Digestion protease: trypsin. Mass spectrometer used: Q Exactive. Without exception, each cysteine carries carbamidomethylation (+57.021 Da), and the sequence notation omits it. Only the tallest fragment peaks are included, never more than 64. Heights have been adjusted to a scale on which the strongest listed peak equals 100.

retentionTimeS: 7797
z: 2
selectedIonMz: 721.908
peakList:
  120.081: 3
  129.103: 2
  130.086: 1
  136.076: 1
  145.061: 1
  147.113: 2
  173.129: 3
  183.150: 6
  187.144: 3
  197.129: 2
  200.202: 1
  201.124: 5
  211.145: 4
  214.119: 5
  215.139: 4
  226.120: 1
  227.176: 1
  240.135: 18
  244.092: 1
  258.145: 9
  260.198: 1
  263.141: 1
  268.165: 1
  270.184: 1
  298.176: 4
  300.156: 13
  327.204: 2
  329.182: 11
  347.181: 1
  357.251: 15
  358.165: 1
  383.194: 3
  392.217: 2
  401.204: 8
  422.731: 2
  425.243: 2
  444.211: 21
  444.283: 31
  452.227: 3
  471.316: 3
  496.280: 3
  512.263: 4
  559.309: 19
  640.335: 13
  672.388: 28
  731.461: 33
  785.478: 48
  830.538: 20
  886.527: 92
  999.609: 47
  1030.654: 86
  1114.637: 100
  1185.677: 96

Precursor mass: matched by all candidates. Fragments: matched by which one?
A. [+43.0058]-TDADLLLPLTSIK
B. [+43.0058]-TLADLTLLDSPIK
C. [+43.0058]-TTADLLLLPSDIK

B - [+43.0058]-TLADLTLLDSPIK. Matched fragment ions of the b and y series: 3 for A, 15 for B and 6 for C.

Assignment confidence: 85%
Assigned peaks: y1 147.113; y2 260.198; y3 357.251; y4 444.283; y5 559.309; y6 672.388; y7 785.478; y8 886.527; y9 999.609; y10 1114.637; y11 1185.677; b1 145.061; b2 258.145; b3 329.182; b4 444.211; y1-18 129.103; y1-17 130.086; b2-18 240.135; b6-18 640.335; PI-28 internal 183.150; LT-28 internal 187.144; LT-18 internal 197.129; PI internal 211.145; LT internal 215.139; LL internal 227.176; SPI internal 298.176; LAD internal 300.156; ADLT internal 401.204